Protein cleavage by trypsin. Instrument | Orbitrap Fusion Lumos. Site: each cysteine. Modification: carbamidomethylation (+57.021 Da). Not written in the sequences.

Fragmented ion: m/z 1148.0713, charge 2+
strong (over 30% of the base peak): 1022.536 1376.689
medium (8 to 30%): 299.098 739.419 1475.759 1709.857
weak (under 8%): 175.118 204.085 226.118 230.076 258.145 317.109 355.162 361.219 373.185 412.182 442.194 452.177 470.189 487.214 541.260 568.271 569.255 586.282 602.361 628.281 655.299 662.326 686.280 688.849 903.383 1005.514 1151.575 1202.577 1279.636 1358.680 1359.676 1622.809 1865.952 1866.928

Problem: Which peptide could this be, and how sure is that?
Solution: DNSLGVSFVPQEPGEHQISVR (secure)

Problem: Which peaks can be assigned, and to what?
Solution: 1376.69: y12, 1022.54: y9, 1709.86: y15, 1475.76: y13, 739.42: y6, 299.10: b3-18, 230.08: b2, 355.16: internal-PQE, 1151.58: y10, 487.21: b5, 317.11: b3, 688.85: y12^2+, 470.19: b5-17, 1005.51: y9-17, 1865.95: y17, 569.26: b6-17, 412.18: b4-18, 175.12: y1, 361.22: y3, 1358.68: y12-18, 1279.64: y11, 655.30: b7-18, 586.28: b6, 662.33: internal-PGEHQI, 258.15: internal-SLG, 226.12: internal-PQ, 602.36: y5, 568.27: b6-18

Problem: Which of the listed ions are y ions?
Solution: y1, y3, y5, y6, y9, y10, y11, y12, y13, y15 and y17.

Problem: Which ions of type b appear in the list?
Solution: b2, b3, b5 and b6.